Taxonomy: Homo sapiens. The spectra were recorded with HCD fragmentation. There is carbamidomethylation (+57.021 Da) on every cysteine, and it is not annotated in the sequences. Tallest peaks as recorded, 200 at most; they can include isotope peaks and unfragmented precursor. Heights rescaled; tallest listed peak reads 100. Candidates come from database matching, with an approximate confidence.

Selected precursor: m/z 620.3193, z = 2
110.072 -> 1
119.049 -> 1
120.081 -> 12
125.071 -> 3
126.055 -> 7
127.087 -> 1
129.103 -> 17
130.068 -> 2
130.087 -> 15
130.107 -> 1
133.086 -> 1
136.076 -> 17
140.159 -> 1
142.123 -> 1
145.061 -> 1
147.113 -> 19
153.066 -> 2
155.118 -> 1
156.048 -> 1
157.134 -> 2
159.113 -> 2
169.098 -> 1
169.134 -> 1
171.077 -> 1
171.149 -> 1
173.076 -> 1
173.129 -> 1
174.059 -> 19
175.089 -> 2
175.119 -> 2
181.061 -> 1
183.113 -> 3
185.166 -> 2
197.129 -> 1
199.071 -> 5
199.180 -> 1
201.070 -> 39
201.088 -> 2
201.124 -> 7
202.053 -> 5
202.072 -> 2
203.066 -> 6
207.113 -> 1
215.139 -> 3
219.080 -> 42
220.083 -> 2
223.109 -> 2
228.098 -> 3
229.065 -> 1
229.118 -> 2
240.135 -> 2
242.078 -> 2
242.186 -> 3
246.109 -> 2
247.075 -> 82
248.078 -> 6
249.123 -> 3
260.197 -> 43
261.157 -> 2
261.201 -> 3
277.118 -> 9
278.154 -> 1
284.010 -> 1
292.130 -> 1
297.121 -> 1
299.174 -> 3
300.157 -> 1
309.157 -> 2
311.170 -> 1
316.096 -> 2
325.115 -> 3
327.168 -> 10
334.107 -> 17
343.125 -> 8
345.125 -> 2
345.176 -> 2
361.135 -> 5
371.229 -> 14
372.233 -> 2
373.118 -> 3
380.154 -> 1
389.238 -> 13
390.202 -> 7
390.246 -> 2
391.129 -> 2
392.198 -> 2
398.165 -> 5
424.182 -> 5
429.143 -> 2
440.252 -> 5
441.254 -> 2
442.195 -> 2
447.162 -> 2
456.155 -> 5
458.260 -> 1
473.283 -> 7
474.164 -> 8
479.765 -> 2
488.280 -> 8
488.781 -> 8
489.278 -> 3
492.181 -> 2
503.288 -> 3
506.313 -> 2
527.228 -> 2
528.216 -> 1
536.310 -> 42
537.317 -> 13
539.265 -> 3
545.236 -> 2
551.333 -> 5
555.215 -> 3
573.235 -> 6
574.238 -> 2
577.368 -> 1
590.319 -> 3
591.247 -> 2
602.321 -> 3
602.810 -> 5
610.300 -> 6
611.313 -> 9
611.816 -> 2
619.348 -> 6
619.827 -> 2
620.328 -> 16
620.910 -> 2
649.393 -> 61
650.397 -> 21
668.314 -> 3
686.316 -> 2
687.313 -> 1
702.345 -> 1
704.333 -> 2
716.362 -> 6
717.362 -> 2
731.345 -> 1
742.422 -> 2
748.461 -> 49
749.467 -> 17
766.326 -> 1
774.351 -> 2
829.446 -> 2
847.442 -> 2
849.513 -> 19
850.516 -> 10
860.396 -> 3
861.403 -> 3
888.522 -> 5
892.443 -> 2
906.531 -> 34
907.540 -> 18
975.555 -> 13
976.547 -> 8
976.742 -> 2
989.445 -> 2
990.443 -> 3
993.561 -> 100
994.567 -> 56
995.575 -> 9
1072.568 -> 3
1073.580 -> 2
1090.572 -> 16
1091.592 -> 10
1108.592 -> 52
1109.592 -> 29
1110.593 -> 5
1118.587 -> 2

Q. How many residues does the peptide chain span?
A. Residues: 11.

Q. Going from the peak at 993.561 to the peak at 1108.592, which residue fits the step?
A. They sit 115.031 apart, and that matches aspartate (D) (residue mass 115.027).

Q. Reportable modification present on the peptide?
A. No modification to report.

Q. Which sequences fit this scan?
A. {"MDSGTVLFEIK": "almost certain, 99%"}

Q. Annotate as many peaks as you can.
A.
  120.08 imm F
  129.10 y1-H2O
  130.09 y1-NH3
  130.11 y1-H2O isotope
  145.06 int SG
  147.11 y1
  173.13 int TV-CO
  183.11 int TV-H2O
  201.12 int TV
  203.07 int DS
  219.08 a2
  220.08 a2 isotope
  228.10 int SGT-H2O
  229.07 b2-H2O
  242.19 y2-H2O
  246.11 int SGT
  247.08 b2
  248.08 b2 isotope
  249.12 int FE-CO
  260.20 y2
  261.20 y2 isotope
  277.12 int FE
  316.10 b3-H2O
  334.11 b3
  345.18 int SGTV
  361.14 int DSGT
  371.23 y3-H2O
  372.23 y3-H2O isotope
  373.12 b4-H2O
  389.24 y3
  390.20 int LFE
  391.13 b4
  474.16 b5-H2O
  488.28 y9-H2O++
  488.78 y9-H2O++ isotope
  489.28 y9-H2O++ 2nd isotope
  492.18 b5
  503.29 int LFEI
  536.31 y4
  537.32 y4 isotope
  573.24 b6-H2O
  574.24 b6-H2O isotope
  591.25 b6
  611.31 p-H2O++
  611.82 p-H2O++ isotope
  649.39 y5
  650.40 y5 isotope
  686.32 b7-H2O
  704.33 b7
  748.46 y6
  749.47 y6 isotope
  849.51 y7
  850.52 y7 isotope
  888.52 y8-H2O
  906.53 y8
  907.54 y8 isotope
  975.56 y9-H2O
  993.56 y9
  994.57 y9 isotope
  995.58 y9 2nd isotope
  1090.57 y10-H2O
  1108.59 y10
  1109.59 y10 isotope
  1110.59 y10 2nd isotope

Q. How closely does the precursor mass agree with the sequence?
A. By calculation the m/z is 620.3181, which means an error of +1.9 ppm.

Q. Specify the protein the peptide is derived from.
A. Protein unc-119 homolog A (UNC119, Q13432), residues 96 to 106.